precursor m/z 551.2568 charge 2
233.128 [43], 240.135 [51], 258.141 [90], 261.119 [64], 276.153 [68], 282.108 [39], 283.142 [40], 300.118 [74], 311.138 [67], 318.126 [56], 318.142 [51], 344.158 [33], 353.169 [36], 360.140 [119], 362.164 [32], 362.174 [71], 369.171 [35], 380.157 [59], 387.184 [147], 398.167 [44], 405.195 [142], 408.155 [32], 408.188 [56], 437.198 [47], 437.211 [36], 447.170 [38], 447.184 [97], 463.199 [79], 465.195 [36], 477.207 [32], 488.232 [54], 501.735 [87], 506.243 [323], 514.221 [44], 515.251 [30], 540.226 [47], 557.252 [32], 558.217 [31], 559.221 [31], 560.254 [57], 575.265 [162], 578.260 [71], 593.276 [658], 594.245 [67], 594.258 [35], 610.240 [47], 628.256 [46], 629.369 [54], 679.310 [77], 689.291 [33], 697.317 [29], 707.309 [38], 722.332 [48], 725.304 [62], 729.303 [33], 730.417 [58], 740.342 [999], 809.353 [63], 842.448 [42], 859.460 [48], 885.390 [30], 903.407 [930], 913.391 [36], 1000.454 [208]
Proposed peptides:
1) TPYFSTEEK | confident, 99%
Modifications: none | Formula: C50H72N10O18 | Precursor error: -3.2 ppm | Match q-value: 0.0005 | Source protein: Alpha-2-macroglobulin (LOC113115116, A0A6P6QYB1) | Protein positions: 436-444 | Precursor neutral mass: 1100.499 Da
Peak identities:
* 258.14 = y2-18
* 276.15 = y2
* 283.14 = internal YF-28
* 300.12 = internal STE-18
* 311.14 = internal YF
* 318.13 = internal STE
* 344.16 = b3-18
* 360.14 = internal TEE
* 362.16 = y6-17^2
* 362.17 = b3
* 380.16 = internal YFS-18
* 387.18 = y3-18
* 398.17 = internal YFS
* 405.20 = y3
* 408.19 = internal PYF
* 447.17 = internal STEE
* 465.20 = internal FSTE
* 488.23 = y4-18
* 506.24 = y4
* 575.27 = y5-18
* 578.26 = b5-18
* 593.28 = y5
* 679.31 = b6-18
* 697.32 = b6
* 722.33 = y6-18
* 740.34 = y6
* 885.39 = y7-18
* 903.41 = y7
* 1000.45 = y8

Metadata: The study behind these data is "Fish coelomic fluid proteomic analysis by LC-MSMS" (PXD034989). The digestion used trypsin. Mass spectrometer used: timsTOF Pro.